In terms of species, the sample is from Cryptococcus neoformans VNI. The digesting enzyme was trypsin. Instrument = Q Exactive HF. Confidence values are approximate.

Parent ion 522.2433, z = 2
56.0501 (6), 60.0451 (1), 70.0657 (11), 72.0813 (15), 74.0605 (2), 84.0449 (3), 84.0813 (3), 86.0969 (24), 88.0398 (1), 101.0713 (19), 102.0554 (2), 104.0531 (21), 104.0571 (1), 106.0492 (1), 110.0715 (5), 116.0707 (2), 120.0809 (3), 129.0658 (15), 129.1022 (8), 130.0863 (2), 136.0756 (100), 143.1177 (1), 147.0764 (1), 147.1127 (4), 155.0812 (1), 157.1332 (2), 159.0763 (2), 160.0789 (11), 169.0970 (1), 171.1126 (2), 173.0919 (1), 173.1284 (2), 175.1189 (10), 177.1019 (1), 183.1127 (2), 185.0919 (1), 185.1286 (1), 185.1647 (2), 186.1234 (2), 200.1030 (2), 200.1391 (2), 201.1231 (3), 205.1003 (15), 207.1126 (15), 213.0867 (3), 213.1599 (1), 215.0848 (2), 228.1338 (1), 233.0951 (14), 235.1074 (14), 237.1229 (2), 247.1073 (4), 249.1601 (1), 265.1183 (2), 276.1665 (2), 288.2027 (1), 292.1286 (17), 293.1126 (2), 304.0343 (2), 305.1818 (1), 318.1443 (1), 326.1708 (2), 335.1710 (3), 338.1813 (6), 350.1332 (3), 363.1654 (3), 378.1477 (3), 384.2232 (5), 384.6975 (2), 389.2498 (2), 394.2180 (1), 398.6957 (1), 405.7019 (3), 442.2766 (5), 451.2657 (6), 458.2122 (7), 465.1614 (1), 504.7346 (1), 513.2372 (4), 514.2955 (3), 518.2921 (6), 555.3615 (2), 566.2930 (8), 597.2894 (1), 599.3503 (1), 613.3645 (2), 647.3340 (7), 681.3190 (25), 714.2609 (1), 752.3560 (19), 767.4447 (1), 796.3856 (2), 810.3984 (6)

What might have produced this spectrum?
GAYADDIYR
Confidence: 99%

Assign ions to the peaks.
86.10: immonium L/I; 88.04: immonium D; 101.07: a2; 129.07: b2; 136.08: immonium Y; 175.12: y1; 207.11: internal AY-CO; 235.11: internal AY; 292.13: b3; 335.17: a4; 338.18: y2; 350.13: internal YAD; 363.17: b4; 451.27: y3; 458.21: y7++; 465.16: internal YADD; 513.24: parent-H2O++; 566.29: y4; 681.32: y5; 752.36: y6
Probable second peptide in the scan: MTYEEITR, charge 2, m/z 521.75; its peaks: 233.10: b2; 276.17: y2; 389.25: y3; 518.29: y4; 647.33: y5; 810.40: y6